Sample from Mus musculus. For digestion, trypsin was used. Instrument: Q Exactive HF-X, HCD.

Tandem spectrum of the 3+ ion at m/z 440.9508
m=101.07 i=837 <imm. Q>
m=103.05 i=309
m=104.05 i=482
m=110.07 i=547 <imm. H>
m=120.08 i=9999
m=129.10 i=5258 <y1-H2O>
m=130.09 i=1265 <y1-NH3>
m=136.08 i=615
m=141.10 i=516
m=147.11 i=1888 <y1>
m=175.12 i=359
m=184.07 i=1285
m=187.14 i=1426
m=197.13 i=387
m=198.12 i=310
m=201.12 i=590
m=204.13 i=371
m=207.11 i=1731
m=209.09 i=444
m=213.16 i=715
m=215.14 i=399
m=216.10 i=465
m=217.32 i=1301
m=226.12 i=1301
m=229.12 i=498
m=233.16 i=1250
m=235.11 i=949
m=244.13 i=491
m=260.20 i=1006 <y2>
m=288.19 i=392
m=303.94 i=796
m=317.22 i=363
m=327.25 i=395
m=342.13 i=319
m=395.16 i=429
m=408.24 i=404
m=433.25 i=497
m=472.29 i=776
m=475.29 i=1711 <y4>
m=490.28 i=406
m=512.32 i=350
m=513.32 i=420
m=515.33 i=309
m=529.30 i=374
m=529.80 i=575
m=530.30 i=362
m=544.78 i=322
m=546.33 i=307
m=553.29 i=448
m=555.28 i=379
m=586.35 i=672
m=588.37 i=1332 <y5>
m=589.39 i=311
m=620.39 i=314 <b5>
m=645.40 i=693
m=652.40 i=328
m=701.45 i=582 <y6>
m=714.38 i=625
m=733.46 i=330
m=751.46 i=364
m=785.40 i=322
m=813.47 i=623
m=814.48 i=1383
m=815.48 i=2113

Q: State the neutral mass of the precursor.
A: 1319.831 Da, found by subtracting 1.00728 from the m/z and multiplying the difference by 3.

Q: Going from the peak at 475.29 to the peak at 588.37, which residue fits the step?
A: Gap: 113.08 | Match: leucine or isoleucine (L/I) | Residue mass: 113.08

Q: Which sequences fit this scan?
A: KHLLQLLSQIK
P(correct): 99%

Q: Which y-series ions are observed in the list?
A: y1, y2, y4, y5 and y6.

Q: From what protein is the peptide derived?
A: Collagen alpha-5(VI) chain (Col6a5, A6H584), residues 1855 to 1865.

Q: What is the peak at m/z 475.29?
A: m/z 475.29 is due to y4, that is, the last 4 residues (SQIK), charge 1+.